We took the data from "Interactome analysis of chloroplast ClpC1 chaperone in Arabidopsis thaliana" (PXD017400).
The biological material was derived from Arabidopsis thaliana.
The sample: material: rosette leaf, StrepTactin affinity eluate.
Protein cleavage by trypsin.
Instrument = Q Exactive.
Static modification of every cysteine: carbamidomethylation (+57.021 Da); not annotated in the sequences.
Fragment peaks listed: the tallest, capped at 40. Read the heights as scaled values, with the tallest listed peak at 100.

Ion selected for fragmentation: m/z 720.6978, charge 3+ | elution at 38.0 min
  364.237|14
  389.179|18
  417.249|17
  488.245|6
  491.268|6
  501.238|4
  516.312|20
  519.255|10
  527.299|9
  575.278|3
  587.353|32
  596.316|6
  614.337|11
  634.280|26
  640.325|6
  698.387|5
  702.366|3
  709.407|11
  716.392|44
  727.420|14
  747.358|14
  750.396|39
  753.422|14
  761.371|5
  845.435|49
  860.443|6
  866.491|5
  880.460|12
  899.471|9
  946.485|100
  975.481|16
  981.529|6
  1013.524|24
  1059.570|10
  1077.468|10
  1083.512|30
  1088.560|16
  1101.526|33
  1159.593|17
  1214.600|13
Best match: LHLYSIN[Deamidated]GDSLTEEAVLER
Confidence: strong, 90%
Modified residues: deamidation on N7 | Calculated monoisotopic mass: 2159.0746 Da | Precursor error: -1.4 ppm | Bond coverage: 12 of 18 | Observed mass: 2159.072 Da
Assigned peaks:
  364.237|14 [b3+]
  389.179|18 [?]
  417.249|17 [y3+]
  488.245|6 [?]
  491.268|6 [?]
  501.238|4 [?]
  516.312|20 [y4+]
  519.255|10 [?]
  527.299|9 [b4+]
  575.278|3 [?]
  587.353|32 [y5+]
  596.316|6 [b5-H2O+]
  614.337|11 [b5+]
  634.280|26 [?]
  640.325|6 [?]
  698.387|5 [y6-H2O+]
  702.366|3 [?]
  709.407|11 [b6-H2O+]
  716.392|44 [y6+]
  727.420|14 [b6+]
  747.358|14 [?]
  750.396|39 [?]
  753.422|14 [?]
  761.371|5 [?]
  845.435|49 [y7+]
  860.443|6 [?]
  866.491|5 [?]
  880.460|12 [?]
  899.471|9 [b8+]
  946.485|100 [y8+]
  975.481|16 [?]
  981.529|6 [?]
  1013.524|24 [?]
  1059.570|10 [y9+]
  1077.468|10 [?]
  1083.512|30 [b10-H2O+]
  1088.560|16 [?]
  1101.526|33 [b10+]
  1159.593|17 [?]
  1214.600|13 [b11+]